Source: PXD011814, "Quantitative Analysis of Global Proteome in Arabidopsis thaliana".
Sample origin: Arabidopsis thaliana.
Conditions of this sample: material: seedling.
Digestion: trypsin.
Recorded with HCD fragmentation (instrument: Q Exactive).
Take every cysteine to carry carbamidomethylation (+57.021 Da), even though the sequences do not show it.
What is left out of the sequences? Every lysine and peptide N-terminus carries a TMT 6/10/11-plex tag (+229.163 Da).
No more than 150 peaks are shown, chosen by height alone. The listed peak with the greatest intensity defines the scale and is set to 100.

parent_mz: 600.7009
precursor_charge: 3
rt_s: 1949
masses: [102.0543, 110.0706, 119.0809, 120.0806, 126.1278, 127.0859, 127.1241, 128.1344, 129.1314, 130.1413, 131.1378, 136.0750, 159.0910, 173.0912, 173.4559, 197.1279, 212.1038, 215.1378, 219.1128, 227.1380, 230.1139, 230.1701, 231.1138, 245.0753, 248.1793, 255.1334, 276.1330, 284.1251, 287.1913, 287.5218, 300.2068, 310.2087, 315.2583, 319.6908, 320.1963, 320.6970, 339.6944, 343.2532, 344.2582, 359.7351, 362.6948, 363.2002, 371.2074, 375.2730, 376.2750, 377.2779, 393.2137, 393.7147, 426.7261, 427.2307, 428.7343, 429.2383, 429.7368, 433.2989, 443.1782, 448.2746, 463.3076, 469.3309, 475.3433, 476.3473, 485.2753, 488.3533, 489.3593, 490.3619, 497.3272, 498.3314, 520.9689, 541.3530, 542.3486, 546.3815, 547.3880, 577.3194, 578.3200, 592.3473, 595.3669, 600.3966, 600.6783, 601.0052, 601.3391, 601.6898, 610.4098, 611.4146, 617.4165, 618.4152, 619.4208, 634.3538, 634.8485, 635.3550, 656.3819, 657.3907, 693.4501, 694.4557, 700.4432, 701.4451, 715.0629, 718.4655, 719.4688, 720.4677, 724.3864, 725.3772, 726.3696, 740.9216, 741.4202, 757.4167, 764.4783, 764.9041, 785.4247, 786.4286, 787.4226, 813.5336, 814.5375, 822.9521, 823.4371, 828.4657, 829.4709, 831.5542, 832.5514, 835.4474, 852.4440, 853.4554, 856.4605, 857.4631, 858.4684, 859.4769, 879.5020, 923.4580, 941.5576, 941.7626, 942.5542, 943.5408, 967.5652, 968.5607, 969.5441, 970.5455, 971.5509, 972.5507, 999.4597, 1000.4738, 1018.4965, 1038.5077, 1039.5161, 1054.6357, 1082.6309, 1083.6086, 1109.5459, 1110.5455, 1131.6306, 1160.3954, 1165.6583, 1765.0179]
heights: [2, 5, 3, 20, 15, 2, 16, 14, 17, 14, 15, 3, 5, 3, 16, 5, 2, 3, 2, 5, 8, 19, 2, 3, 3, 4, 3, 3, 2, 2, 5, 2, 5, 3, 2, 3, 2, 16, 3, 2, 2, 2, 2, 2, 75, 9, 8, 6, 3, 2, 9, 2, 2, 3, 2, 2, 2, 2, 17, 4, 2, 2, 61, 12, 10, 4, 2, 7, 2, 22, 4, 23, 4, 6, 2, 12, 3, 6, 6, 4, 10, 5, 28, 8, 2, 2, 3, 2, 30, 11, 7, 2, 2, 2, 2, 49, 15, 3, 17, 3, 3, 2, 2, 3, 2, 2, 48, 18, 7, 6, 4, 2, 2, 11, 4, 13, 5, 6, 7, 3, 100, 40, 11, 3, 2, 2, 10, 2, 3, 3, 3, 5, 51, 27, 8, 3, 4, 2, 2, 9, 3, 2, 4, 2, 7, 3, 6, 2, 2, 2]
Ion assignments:
856.46,b6
376.28,y1
489.36,y2
969.54,b7
718.47,y4
785.42,b5
857.46,b6 iso1
656.38,b4
617.42,y3
970.55,b7 iso1
230.17,tag ion
786.43,b5 iso1
129.13,reporter
343.25,b1
127.12,reporter
131.14,reporter
719.47,y4 iso1
126.13,reporter
128.13,reporter
130.14,reporter
831.55,y5
490.36,y2 iso1
858.47,b6 iso2
828.47,a6
657.39,b4 iso1
377.28,y1 iso1
971.55,b7 iso2
618.42,y3 iso1
230.11,int(TQ)
541.35,b3
813.53,y5-H2O
315.26,a1
197.13,int(LT-H2O)
832.55,y5 iso1
814.54,y5-H2O iso1
1082.63,b8
829.47,a6 iso1
859.48,b6 iso3
720.47,y4 iso2
215.14,int(LT)
344.26,b1 iso1
972.55,b7 iso3
245.08,int(DE)
102.05,immonium E
443.18,int(PTDE)
359.74,y4²⁺
1054.64,a8
1165.66,b9-H2O
212.10,int(TQ-H2O)
619.42,y3 iso2
Possible identities:
- LPTDEALLTQLK	99%
Elemental formula: C76[13C]8H144N16[15N]2O24 | Monoisotopic mass: 1799.0810 Da | Matched intensity: 65% | Protein match: Eukaryotic translation initiation factor 5A-3 (ELF5A-3, Q9C505) | Residues: 116-127 | Protein's organism: Arabidopsis thaliana